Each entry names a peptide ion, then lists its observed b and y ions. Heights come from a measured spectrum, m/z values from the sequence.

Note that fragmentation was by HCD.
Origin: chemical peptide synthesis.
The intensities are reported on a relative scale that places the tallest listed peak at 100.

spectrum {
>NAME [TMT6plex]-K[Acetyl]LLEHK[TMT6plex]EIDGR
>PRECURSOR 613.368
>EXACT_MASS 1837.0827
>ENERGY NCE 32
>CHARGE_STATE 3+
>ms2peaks
232.140 = 100 y2
803.982 = 88 b9^2+
542.309 = 16 y7^2+
755.486 = 11 b4
400.276 = 10 b1
689.927 = 10 b7^2+
175.119 = 8 y1
719.914 = 8 y10^2+
625.405 = 7 b6^2+
832.493 = 7 b10^2+
513.360 = 5 b2
626.444 = 5 b3
460.251 = 4 y4
663.372 = 4 y9^2+
746.469 = 4 b8^2+
347.167 = 3 y3
473.780 = 3 y6^2+
606.830 = 3 y8^2+
589.294 = 2 y5
446.776 = 1 b5^2+
892.545 = 1 b5
}

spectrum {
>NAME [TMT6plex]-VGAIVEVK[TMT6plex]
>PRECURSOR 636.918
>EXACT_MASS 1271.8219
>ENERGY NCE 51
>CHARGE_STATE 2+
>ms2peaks
457.297 = 100 b3
386.260 = 78 b2
570.381 = 42 b4
329.239 = 35 b1
376.276 = 34 y1
475.344 = 16 y2
669.450 = 8 b5
798.492 = 7 b6
604.387 = 6 y3
703.455 = 4 y4
}

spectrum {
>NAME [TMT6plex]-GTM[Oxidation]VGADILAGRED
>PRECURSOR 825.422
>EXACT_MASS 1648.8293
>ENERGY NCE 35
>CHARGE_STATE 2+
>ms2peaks
773.415 = 100 y7
877.429 = 28 b7
1016.501 = 23 y10
388.239 = 19 b2
287.192 = 15 b1
1115.569 = 13 y11
547.247 = 11 y5
660.331 = 10 y6
476.210 = 9 y4
535.275 = 9 b3
758.903 = 9 b13^2+
694.382 = 8 b12^2+
990.513 = 8 b8
634.343 = 7 b4
762.402 = 7 b6
888.442 = 7 y8
1174.634 = 6 b10
1103.597 = 5 b9
419.188 = 4 y3
959.479 = 4 y9
134.045 = 3 y1
263.087 = 3 y2
}

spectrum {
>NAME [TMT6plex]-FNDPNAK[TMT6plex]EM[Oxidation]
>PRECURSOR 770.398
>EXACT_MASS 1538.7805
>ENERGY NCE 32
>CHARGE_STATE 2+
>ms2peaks
606.308 = 100 b3
934.487 = 28 y6
687.875 = 21 b8^2+
623.353 = 11 b7^2+
377.239 = 8 b1
491.282 = 6 b2
888.441 = 5 b6
817.404 = 4 b5
1163.556 = 3 y8
652.354 = 2 y3
1049.513 = 2 y7
723.391 = 1 y4
}